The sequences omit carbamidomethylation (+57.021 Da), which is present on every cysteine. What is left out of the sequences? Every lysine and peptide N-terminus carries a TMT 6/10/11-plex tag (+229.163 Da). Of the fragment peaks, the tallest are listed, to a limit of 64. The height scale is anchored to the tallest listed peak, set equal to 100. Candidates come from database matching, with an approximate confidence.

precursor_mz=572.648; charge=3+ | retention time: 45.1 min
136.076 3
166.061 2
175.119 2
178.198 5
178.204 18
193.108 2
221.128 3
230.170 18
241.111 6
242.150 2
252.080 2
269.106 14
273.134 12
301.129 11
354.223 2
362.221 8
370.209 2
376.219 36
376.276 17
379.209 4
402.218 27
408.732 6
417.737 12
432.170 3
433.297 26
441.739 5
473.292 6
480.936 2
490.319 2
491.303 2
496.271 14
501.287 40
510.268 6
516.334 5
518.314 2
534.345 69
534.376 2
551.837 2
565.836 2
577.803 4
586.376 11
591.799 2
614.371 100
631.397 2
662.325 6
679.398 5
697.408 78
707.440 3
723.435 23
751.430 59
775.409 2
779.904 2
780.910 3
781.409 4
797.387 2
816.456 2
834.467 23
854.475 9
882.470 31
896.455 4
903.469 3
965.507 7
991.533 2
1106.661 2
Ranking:
1. GDVLHMHYTGK - firm, 99%
Formula: C71[13C]8H124N18[15N]2O20S
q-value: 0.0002
Organism: Mus musculus
Order not shown by the fragments: G1-D2
Peak identities:
imm(Y) 136.076
whole tag 230.170
internal-HM-CO 241.111
internal-HM 269.106
internal-HY-CO 273.134
internal-HY 301.129
b(5)²⁺ 376.219
y(1) 376.276
b(2) 402.218
y(5)-H2O²⁺ 408.732
y(5)²⁺ 417.737
internal-MHY 432.170
y(2) 433.297
b(6)²⁺ 441.739
a(3) 473.292
b(3) 501.287
b(7)²⁺ 510.268
y(3)-H2O 516.334
y(3) 534.345
a(4) 586.376
b(8)²⁺ 591.799
b(4) 614.371
y(4)-H2O 679.398
y(4) 697.408
a(5) 723.435
b(5) 751.430
y(5)-H2O 816.456
y(5) 834.467
a(6) 854.475
b(6) 882.470
y(6) 965.507

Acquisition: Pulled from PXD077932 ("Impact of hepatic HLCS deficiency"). Sample organism: Mus musculus. Sample details: run type: fraction series; material: liver; genotype: Hlcs floxed; time: 24 h fasted; tmt mix: eGFP-injected control and iCre-injected Hlcs liver knockout; fraction: 7. The enzyme used for digestion was trypsin. Spectra were recorded on Orbitrap Fusion Lumos using HCD fragmentation.